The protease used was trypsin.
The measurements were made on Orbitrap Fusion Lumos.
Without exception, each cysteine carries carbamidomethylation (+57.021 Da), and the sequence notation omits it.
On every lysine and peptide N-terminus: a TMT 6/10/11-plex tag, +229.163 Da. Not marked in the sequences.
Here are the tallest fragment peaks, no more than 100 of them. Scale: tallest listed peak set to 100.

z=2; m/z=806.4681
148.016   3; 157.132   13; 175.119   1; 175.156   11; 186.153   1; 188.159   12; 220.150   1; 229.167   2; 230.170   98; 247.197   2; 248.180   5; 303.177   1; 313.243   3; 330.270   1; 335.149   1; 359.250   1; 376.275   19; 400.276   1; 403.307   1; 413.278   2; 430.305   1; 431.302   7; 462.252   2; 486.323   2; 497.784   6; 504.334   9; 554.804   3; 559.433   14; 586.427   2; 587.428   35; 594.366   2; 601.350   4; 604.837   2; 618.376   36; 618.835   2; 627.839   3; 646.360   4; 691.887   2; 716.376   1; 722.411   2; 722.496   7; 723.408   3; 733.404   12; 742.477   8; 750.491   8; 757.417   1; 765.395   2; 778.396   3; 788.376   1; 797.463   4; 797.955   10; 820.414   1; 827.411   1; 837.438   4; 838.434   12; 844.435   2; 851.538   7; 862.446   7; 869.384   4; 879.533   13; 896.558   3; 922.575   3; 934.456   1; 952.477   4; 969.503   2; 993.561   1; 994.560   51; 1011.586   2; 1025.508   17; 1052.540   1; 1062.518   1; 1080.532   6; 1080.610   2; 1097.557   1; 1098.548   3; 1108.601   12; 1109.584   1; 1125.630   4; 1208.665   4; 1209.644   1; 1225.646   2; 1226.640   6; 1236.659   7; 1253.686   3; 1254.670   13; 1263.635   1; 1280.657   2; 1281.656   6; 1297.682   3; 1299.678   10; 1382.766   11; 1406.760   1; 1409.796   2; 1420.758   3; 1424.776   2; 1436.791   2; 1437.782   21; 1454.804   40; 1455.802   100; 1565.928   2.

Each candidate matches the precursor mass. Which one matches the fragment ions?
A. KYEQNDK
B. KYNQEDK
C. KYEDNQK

Answer: C (KYEDNQK). b and y ions matched: 9 for A, 7 for B and 15 for C.

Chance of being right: 0.99
Annotated peaks:
376.275 y1
504.334 y2
618.376 y3
733.404 y4
862.446 y5
1025.508 y6
587.428 b1
750.491 b2
879.533 b3
994.560 b4
497.784 b4(2+)
1108.601 b5
554.804 b5(2+)
1236.659 b6
618.835 b6(2+)
359.250 y1-17
486.323 y2-18
601.350 y3-17
716.376 y4-17
844.435 y5-18
559.433 a1
722.496 a2
851.538 a3
1080.610 a5
1208.665 a6
797.463 p-18(2+)
797.955 p-17(2+)
230.170 whole tag